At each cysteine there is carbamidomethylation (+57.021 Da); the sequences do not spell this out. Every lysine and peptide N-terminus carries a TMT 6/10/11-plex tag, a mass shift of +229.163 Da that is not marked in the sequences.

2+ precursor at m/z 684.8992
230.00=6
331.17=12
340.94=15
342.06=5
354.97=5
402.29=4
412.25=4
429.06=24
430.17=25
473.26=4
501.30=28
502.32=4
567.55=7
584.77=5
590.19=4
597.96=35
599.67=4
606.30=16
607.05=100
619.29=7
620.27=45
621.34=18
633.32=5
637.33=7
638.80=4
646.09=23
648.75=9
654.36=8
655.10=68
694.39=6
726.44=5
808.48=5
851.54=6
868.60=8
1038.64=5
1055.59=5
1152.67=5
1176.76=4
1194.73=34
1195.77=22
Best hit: TVAPAGPSAGRR [very high, 99%]
Modifications: only the fixed ones
Elemental formula: C55[13C]4H102N19[15N]O17
Calculated mass: 1367.7836 Da
Mass error: +0.2 ppm
Bond coverage: 4 of 11
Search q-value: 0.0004
From protein: Uncharacterized protein (PCAL00307_LOCUS3703, A0A7S4E4A8)
Residues the ladder does not order: T1-V2, P4-G6, P7-R11
Fragment annotation:
* 868.60 = y9
* 430.17 = b2
* 501.30 = b3
* 726.44 = b6
* 1194.73 = b11
* 597.96 = b11++
* 851.54 = y9-NH3
* 412.25 = b2-H2O
* 1176.76 = b11-H2O
* 402.29 = a2
* 473.26 = a3
* 331.17 = y2 or b1
* 502.32 = b3 isotope
* 1195.77 = b11 isotope

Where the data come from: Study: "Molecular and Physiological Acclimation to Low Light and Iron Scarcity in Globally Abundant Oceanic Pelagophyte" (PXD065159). The origin of the sample is Pelagomonas calceolata. Conditions of this sample: strain: CCMP1756; material: cells; medium: Aquil synthetic seawater; mixed conditions: iron replete, deplete and resupply at high and low light, day and night, plus pooled reference; fraction: 9. Digestion protease: trypsin. Spectra were acquired by CID fragmentation; the instrument was LTQ Orbitrap Velos. Fragments were measured at unit resolution, so match them within 0.5 m/z.